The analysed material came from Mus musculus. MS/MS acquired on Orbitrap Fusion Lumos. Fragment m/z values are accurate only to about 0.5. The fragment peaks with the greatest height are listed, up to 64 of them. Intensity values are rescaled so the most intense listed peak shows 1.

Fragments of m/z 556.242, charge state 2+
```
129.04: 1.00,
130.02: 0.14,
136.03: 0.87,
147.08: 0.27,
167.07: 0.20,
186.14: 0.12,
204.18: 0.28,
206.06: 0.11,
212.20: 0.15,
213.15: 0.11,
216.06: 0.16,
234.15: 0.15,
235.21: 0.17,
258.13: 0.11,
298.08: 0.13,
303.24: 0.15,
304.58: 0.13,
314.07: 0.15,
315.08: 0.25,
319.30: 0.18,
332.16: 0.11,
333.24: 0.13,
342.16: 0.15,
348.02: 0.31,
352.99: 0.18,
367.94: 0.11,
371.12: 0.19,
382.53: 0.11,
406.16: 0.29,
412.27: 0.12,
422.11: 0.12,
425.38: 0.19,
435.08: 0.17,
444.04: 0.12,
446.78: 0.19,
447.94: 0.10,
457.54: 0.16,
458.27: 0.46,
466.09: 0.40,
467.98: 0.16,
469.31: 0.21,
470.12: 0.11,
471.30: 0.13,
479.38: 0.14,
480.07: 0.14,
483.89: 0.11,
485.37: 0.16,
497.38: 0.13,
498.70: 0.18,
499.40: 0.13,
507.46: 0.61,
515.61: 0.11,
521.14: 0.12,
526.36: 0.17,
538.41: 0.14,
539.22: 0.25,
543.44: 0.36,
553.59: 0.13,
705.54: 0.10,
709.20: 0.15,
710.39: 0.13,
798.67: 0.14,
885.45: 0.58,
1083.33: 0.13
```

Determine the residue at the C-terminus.
The residue is lysine (K).

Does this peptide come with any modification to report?
Yes. What should be reported: phosphorylation on S5.

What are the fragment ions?
147.08 (y(1) +K) | 204.18 (y(2) +G) | 332.16 (y(3) +Q) | 543.44 (y(5) +PN) | 216.06 (b(2) +KS) | 129.04 (y(1)-H2O) | 186.14 (y(2)-H2O) | 885.45 (y(9)-H3PO4) | 471.30 (b(5)-H3PO4) | 507.46 (p-H3PO4^2+)

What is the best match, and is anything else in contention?
KSEGS[Phospho]PNQGK, 90%; KS[Phospho]EGSPNQGK, 5%

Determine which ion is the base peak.
The identity of the m/z 129.04 peak is y(1)-H2O: the last residue (K), charge 1+ after loss of water.

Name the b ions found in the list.
b2.